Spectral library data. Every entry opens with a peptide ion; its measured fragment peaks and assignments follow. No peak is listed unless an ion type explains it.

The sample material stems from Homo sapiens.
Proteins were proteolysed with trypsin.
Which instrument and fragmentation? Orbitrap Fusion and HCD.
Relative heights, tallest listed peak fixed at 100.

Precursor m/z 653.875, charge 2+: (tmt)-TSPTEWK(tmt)
230.170 / 100 intact tag, 303.223 / 14 a1+, 331.218 / 39 b1+, 376.275 / 47 y1+, 390.254 / 10 a2+, 418.250 / 39 b2+, 562.355 / 38 y2+, 616.355 / 6 b4+, 644.873 / 36 parent-H2O++, 691.397 / 10 y3+,
717.403 / 7 a5+, 745.394 / 29 b5+, 792.445 / 10 y4+, 889.499 / 56 y5+, 903.481 / 6 a6+, 931.474 / 11 b6+, 976.530 / 38 y6+
Confidence: near certain